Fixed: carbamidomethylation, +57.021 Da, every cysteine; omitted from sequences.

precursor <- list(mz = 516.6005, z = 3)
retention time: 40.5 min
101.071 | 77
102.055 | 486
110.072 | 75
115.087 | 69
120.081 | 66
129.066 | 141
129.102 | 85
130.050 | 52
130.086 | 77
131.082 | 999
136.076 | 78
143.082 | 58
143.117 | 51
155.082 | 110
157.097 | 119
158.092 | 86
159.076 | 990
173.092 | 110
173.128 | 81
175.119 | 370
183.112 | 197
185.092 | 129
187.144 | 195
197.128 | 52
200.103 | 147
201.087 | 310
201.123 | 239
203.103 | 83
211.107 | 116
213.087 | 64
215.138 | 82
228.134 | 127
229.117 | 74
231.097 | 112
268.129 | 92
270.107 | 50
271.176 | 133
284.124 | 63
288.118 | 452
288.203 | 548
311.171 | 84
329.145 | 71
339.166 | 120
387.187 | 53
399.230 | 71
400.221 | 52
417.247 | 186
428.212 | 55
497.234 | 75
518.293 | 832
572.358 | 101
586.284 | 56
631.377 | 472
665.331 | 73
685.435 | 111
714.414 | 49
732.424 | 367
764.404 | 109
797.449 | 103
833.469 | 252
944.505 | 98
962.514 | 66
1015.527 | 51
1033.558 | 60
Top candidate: SAEVGAAETTLTELR
Match confidence: very high, 99%
Modified residues: none | Calculated monoisotopic mass: 1546.7839 Da | Matched intensity: 84% | Protein: Keratin, type I cytoskeletal 18 (KRT18, P05783) | Protein's organism: Homo sapiens | Precursor neutral mass: 1546.780 Da | Cleavage: one end was not made by the enzyme
Labelled peaks:
mz,ion
101.071,internal GA-CO
102.055,imm. E
115.087,internal AA-CO
129.066,internal GA
129.102,internal VG-CO
131.082,a2
143.082,internal AA
157.097,internal VG
158.092,y1-NH3
159.076,b2
173.092,internal AE-CO
175.119,y1
185.092,internal TT-H2O
187.144,internal TL-CO
197.128,internal TL-H2O
200.103,internal GAA
201.087,internal AE
201.123,internal EV-CO
203.103,internal TT
211.107,internal EV-H2O
213.087,internal ET-H2O
215.138,internal TL
228.134,internal VGA
229.117,internal EV
231.097,internal ET
270.107,b3-H2O
271.176,y2-NH3
288.118,b3
288.203,y2
329.145,internal GAAE
387.187,b4
399.230,y3-H2O
400.221,y3-NH3
417.247,y3
497.234,b6-H2O
518.293,y4
586.284,b7
631.377,y5
714.414,y6-H2O
732.424,y6
833.469,y7
944.505,y8-H2O
962.514,y8
1033.558,y9

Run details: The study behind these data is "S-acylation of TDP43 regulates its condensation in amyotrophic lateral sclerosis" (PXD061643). The sample was taken from Homo sapiens. Sample conditions: strain: SH-SY5Y; material: cells; genotype: TurboID-TDP43 wild type; extract: streptavidin pull-down. The protease used was trypsin. Tandem mass spectra were obtained on Q Exactive by means of HCD fragmentation.